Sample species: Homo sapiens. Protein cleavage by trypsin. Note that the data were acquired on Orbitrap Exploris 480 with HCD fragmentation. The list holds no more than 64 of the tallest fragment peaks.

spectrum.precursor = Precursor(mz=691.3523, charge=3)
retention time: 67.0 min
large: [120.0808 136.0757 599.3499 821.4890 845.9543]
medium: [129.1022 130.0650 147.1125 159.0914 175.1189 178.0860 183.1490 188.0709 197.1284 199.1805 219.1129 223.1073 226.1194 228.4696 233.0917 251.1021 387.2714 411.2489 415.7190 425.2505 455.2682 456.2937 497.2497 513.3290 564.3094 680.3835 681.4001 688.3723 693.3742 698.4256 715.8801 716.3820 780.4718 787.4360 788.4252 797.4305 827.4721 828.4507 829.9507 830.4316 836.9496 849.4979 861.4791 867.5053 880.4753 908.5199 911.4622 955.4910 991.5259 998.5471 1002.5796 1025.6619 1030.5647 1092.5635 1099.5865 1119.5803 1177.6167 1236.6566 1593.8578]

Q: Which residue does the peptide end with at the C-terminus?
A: Arginine (R)

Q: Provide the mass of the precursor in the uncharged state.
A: Mass (neutral) 2071.035 Da, computed as (m/z − 1.00728) × 3.

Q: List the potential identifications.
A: YSMPPLFHTHYVPDIVR
Posterior probability: 0.99
Not ruled out: none

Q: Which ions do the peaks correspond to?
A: 175.12 y1+, 387.27 y3+, 599.35 y5+, 698.43 y6+, 861.48 y7+, 998.55 y8+, 1099.59 y9+, 1236.66 y10+, 1593.86 y13+, 797.43 y13++, 845.95 y14++, 564.31 y14+++, 911.46 y15++, 251.10 b2+, 681.40 y6-NH3+, 788.43 y13-H2O++, 836.95 y14-H2O++, 233.09 b2-H2O+, 223.11 a2+, 197.13 VP internal, 455.27 PPLF internal, 497.25 HYVP internal, 693.37 PPLFHT internal, 120.08 Imm-F, 136.08 Imm-Y